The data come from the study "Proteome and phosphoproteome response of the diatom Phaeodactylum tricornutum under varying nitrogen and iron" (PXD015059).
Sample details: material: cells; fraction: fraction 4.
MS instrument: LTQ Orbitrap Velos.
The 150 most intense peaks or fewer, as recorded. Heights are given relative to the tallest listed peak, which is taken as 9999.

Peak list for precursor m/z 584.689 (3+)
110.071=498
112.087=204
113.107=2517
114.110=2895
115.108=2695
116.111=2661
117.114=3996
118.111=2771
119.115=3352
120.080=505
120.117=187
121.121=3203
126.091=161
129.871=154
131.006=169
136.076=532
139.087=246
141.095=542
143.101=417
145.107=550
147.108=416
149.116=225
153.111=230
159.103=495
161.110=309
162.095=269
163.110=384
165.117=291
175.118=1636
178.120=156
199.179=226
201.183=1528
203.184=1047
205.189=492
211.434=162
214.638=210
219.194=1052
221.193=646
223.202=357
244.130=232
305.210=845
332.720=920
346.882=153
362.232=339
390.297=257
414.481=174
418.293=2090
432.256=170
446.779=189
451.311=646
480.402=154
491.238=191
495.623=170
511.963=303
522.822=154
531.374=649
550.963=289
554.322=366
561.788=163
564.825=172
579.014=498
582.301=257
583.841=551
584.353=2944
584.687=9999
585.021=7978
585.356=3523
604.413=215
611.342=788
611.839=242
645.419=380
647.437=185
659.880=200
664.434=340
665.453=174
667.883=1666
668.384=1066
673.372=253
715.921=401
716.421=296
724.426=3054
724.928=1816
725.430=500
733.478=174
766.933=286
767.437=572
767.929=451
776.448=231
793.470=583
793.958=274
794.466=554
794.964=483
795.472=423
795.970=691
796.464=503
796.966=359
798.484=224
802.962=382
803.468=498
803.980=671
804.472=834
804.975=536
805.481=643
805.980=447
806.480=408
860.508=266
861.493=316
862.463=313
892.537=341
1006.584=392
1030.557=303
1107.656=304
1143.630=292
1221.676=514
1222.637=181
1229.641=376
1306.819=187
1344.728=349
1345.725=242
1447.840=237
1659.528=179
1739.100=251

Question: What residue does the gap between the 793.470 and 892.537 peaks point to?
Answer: The two peaks differ by 99.067; this matches valine (V), residue mass 99.068.

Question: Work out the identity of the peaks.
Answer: 112.087 -> immonium R-NH3, 113.107 -> tag reporter, 114.110 -> tag reporter, 115.108 -> tag reporter, 116.111 -> tag reporter, 117.114 -> tag reporter, 118.111 -> tag reporter, 119.115 -> tag reporter, 120.117 -> tag reporter, 121.121 -> tag reporter, 175.118 -> y1, 305.210 -> cleaved tag, 332.720 -> y3 2+, 390.297 -> a1, 418.293 -> b1, 446.779 -> y5 2+, 531.374 -> b2, 554.322 -> y7 2+, 579.014 -> precursor-NH3 3+, 584.687 -> precursor 3+, 585.021 -> precursor 3+ isotope, 585.356 -> precursor 3+ 2nd isotope, 611.342 -> y8 2+, 611.839 -> y8 2+ isotope, 645.419 -> b3, 664.434 -> y3, 667.883 -> y9 2+, 668.384 -> y9 2+ isotope, 776.448 -> y4-NH3, 793.470 -> y4, 794.466 -> y4 isotope, 795.472 -> y4 2nd isotope, 860.508 -> b5, 892.537 -> y5, 1006.584 -> y6, 1221.676 -> y8

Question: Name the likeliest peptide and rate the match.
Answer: [+304.2054]-ILNTNVEGK[+304.2054]R [99%]

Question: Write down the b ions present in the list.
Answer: b1, b2, b3 and b5.

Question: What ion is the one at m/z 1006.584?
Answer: m/z: 1006.584 | Ion: y6 | Description: the last 6 residues (NVEGKR), charge 1+

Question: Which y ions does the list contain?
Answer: y1, y3, y4, y5, y6, y7, y8 and y9.